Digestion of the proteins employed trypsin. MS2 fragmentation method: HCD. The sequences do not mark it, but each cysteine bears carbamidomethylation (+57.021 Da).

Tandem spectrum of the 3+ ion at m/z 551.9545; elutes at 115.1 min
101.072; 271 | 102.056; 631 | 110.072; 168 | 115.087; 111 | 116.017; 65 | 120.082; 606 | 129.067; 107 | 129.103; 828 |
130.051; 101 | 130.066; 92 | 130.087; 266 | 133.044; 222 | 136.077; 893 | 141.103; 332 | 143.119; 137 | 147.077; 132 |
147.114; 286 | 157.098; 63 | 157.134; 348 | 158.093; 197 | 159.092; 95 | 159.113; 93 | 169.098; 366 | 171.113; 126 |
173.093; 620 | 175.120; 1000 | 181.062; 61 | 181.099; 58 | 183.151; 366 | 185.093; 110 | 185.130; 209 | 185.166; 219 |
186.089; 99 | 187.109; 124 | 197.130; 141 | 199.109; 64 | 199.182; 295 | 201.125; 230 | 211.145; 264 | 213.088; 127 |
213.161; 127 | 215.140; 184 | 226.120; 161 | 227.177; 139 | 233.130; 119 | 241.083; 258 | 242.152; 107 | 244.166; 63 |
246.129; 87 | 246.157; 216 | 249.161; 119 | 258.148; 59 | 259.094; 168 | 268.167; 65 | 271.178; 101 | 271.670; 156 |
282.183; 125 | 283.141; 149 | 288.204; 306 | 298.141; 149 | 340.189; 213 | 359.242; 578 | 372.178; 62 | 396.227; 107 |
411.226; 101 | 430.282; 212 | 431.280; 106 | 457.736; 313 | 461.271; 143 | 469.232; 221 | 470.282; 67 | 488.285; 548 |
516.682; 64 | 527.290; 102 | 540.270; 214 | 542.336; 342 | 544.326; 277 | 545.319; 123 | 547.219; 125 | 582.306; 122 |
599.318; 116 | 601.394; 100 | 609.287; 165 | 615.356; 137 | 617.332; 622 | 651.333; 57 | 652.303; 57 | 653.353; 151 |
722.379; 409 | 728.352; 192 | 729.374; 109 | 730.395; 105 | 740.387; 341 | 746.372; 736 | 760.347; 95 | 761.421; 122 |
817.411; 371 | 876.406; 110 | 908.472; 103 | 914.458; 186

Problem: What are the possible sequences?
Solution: APLQ[Deamidated]ELSPAEEEALR
Probability correct: 0.99

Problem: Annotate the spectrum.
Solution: 175.12 -> y1, 746.37 -> y6, 102.06 -> Imm-E, 617.33 -> y5, 359.24 -> y3, 488.29 -> y4, 722.38 -> b7-H2O, 817.41 -> y7, 169.10 -> b2, 740.39 -> b7, 141.10 -> a2, 457.74 -> y8++, 288.20 -> y2, 469.23 -> internal PLQ[Deamidated]E, 540.27 -> b5, 340.19 -> internal PLQ[Deamidated], 158.09 -> y1-NH3, 914.46 -> y8, 653.35 -> b6, 298.14 -> internal PAE, 282.18 -> b3, 599.32 -> y5-H2O, 908.47 -> b9, 271.18 -> y2-NH3, 411.23 -> b4, 372.18 -> internal LQ[Deamidated]E

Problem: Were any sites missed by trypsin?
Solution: No missed cleavages.